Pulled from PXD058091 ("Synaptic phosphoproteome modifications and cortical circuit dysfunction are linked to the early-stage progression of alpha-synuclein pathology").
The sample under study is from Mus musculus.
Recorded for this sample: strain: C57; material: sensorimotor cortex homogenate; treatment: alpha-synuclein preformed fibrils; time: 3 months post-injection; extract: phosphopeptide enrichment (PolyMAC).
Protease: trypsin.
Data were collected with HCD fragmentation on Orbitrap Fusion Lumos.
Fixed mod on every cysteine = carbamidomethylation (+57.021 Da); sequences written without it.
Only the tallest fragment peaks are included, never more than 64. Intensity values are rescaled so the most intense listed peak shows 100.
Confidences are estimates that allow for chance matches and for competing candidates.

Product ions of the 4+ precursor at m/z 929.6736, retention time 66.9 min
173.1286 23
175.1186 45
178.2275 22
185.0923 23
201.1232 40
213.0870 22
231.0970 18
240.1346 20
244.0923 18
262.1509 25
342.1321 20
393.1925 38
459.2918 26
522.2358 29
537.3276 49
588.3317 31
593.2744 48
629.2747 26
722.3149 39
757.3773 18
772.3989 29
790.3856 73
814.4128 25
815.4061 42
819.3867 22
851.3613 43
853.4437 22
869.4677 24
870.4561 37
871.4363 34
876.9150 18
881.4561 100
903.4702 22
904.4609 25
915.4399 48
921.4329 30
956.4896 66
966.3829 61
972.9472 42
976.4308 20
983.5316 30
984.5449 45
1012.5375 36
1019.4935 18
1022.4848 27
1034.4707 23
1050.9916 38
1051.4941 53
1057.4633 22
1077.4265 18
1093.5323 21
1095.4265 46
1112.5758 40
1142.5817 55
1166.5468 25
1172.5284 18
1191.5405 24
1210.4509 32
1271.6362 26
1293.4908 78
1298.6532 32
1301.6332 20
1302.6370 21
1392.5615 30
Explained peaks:
* 175.1186 = y1
* 244.0923 = b3-H2O
* 537.3276 = y4
* 869.4677 = y8
* 915.4399 = y18++
* 956.4896 = y9
* 972.9472 = y19++
* 1022.4848 = y20++
* 1050.9916 = y21++
* 1051.4941 = y21++ iso1
* 1142.5817 = y11
* 1271.6362 = y12
Suggested sequence: SSSSASSFTSVVEETEGVDGDDTGLESVSSSGTPHKR
Confidence: probable
Modifications: none | Theoretical neutral mass: 3714.6616 Da | Mass error: +1.0 ppm | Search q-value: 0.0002 | Taxon: Mus musculus | Precursor neutral mass: 3714.665 Da | Order taken from the database: S1-E16, G20-L25, S27-V28, S30-T33, P34-K36